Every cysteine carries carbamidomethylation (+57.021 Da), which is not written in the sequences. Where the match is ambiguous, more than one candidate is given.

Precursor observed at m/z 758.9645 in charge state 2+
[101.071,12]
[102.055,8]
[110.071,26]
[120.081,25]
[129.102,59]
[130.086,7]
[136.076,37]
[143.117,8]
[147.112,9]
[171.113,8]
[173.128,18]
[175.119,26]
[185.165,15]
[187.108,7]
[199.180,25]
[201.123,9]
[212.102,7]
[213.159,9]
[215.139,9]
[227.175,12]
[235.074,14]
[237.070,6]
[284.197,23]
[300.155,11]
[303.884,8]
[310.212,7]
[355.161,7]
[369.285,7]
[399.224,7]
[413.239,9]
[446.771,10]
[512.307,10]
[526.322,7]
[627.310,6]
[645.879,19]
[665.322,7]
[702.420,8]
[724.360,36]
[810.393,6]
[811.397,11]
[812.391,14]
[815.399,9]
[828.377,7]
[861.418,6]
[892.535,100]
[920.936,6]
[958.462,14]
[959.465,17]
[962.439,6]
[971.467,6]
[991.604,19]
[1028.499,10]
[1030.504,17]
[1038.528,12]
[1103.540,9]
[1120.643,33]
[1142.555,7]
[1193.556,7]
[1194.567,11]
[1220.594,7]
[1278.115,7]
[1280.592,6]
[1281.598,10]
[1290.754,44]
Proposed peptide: LIGIEVPHKLLER, 99%
PTMs: none
Elemental formula: C70H121N19O18
Precursor error: +0.5 ppm
Share of listed intensity explained: 41%
Protein: Sarcalumenin (SRL, Q86TD4)
Position in protein: 173-185
Organism: Homo sapiens
Neutral mass: 1515.914 Da
Fragment assignments: 892.535 y7, 1290.754 y11, 1120.643 y9, 110.071 imm H, 175.119 y1, 199.180 a2, 284.197 b3, 991.604 y8, 645.879 y11++, 227.175 b2, 300.155 GIE internal, 446.771 y7++, 413.239 IGIE internal, 102.055 imm E, 702.420 y12++, 526.322 b5, 399.224 GIEV internal

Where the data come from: The sample was obtained from Homo sapiens. Proteolysis: trypsin. Acquisition details: instrument Q Exactive, fragmentation HCD.